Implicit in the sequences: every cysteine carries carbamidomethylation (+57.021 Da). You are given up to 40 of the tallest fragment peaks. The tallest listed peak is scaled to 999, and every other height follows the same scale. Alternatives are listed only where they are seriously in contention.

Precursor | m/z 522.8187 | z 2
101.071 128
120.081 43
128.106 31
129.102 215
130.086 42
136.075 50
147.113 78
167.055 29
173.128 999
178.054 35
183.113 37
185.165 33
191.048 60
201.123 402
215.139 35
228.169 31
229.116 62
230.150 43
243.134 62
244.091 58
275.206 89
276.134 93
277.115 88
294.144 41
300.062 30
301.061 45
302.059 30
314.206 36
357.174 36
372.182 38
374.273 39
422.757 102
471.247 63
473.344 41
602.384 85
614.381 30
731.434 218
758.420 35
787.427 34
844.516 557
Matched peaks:
y(1) +K 147.11
y(2) +K 275.21
y(3) +V 374.27
y(4) +V 473.34
y(5) +E 602.38
y(6) +Q(deam) 731.43
y(7) +I 844.52
y(7)++ 422.76
b(2) +TV 201.12
b(3) +I 314.21
y(1)-H2O 129.10
y(1)-NH3 130.09
b(2)-H2O 183.11
a(2) 173.13
internal IQ(deam)-CO 215.14
internal VK 228.17
internal EV 229.12
internal IQ(deam) 243.13
internal VIQ(deam)E 471.25
Call: TVIQ(deam)EVVKK (confident, 99%)
Modifications: deamidation on Q4 | Share of listed intensity explained: 76% | Backbone bonds with an ion: 7 of 8 | Neutral mass: 1043.623 Da

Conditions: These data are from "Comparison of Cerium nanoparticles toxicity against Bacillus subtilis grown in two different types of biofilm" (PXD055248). Species of origin: Bacillus subtilis. The study compares the proteome of Bacillus subtilis grown in two biofilm modes, pellicle biofilm and swarming, and the bacterial response to cerium oxide and SiO2 nanoparticles at high and low concentrations in each mode. Shotgun proteomics was used to find differences linked to growth mode, such as sporulation, and to nanoparticle exposure, such as iron homeostasis. The sample: strain: NCIB3610. Digest: trypsin. Mass spectrometer: Q Exactive.